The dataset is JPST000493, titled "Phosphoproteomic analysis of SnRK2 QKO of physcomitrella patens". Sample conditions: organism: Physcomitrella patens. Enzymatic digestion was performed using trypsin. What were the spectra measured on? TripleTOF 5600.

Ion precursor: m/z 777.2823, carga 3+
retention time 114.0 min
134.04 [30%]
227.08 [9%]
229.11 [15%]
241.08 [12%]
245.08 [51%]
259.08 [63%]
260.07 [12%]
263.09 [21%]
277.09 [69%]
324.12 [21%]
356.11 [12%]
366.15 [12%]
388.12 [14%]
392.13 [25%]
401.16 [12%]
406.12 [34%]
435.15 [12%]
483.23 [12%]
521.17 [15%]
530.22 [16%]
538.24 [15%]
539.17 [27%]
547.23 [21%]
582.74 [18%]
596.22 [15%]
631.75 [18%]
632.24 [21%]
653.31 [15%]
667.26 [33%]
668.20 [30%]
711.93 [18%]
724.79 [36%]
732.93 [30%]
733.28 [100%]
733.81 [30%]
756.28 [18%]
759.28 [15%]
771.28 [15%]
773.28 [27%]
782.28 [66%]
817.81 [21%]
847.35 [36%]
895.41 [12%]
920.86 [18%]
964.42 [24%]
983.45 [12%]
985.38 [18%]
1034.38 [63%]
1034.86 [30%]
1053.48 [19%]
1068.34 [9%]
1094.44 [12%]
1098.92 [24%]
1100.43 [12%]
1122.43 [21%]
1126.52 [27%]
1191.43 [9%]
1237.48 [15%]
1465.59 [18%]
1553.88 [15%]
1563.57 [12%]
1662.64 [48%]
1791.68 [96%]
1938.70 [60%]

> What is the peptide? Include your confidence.
IDHERDES(ph)EAADDVEM(ox)EED (99%)

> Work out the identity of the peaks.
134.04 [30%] y1
227.08 [9%] unknown
229.11 [15%] b2
241.08 [12%] unknown
245.08 [51%] y2-H2O
259.08 [63%] unknown
260.07 [12%] unknown
263.09 [21%] y2
277.09 [69%] internal-EM(ox)
324.12 [21%] unknown
356.11 [12%] unknown
366.15 [12%] unknown
388.12 [14%] unknown
392.13 [25%] y3
401.16 [12%] unknown
406.12 [34%] unknown
435.15 [12%] unknown
483.23 [12%] unknown
521.17 [15%] unknown
530.22 [16%] unknown
538.24 [15%] internal-DHER
539.17 [27%] y4
547.23 [21%] b9-H3PO4^2
582.74 [18%] b10-H3PO4^2
596.22 [15%] b9^2
631.75 [18%] b10^2
632.24 [21%] unknown
653.31 [15%] unknown
667.26 [33%] b11^2
668.20 [30%] y5
711.93 [18%] unknown
724.79 [36%] b12^2
732.93 [30%] unknown
733.28 [100%] b13-H3PO4^2
733.81 [30%] unknown
756.28 [18%] unknown
759.28 [15%] unknown
771.28 [15%] precursor-H2O^3
773.28 [27%] b13-H2O^2
782.28 [66%] b13^2
817.81 [21%] unknown
847.35 [36%] b15-H3PO4^2
895.41 [12%] b7
920.86 [18%] b16-H3PO4^2
964.42 [24%] b8-H3PO4
983.45 [12%] unknown
985.38 [18%] b17-H3PO4^2
1034.38 [63%] b17^2
1034.86 [30%] unknown
1053.48 [19%] unknown
1068.34 [9%] unknown
1094.44 [12%] unknown
1098.92 [24%] b18^2
1100.43 [12%] unknown
1122.43 [21%] unknown
1126.52 [27%] unknown
1191.43 [9%] b9
1237.48 [15%] unknown
1465.59 [18%] b13-H3PO4
1553.88 [15%] unknown
1563.57 [12%] b13
1662.64 [48%] b14
1791.68 [96%] b15
1938.70 [60%] b16